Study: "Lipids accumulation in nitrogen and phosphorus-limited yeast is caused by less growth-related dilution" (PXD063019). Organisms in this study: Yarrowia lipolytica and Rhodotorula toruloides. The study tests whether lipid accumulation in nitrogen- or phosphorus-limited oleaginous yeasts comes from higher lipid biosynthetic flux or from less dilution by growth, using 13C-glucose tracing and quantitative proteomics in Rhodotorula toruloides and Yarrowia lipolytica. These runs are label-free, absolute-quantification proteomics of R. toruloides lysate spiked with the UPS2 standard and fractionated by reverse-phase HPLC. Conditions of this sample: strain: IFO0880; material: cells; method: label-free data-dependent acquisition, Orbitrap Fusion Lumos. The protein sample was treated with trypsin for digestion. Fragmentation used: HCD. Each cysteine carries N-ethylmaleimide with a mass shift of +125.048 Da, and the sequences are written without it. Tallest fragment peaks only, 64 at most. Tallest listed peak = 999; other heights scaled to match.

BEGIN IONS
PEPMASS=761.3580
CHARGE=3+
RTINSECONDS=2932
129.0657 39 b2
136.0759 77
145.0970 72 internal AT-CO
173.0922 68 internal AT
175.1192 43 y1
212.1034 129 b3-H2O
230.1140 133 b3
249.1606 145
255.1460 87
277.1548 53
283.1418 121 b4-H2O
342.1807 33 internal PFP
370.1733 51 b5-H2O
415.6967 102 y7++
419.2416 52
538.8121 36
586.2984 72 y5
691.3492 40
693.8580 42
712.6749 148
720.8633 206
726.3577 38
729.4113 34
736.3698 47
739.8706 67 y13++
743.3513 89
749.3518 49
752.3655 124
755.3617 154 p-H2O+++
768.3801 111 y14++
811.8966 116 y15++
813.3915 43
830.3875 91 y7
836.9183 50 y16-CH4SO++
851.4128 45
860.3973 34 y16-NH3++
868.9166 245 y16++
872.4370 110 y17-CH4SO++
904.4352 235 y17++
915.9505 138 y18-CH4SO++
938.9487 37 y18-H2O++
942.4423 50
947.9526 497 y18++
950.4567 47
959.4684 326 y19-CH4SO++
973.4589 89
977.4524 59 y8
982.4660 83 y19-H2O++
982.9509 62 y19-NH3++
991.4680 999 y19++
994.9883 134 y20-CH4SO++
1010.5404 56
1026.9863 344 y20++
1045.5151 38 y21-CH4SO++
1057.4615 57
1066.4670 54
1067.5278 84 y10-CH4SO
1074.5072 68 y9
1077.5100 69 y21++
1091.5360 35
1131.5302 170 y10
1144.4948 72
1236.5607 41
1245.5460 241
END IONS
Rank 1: GATASSANSGPHLGPFPM(+15.99)PNAER
Confidence: confident, 99%
Not ruled out: none found
Calculated monoisotopic mass: 2281.0546 Da
Error: -1.1 ppm
Share of listed intensity explained: 71%
Backbone bonds with an ion: 15 of 22
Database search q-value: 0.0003
Order taken from the database: G1-A2, P11-L13, P17-M18, P19-E22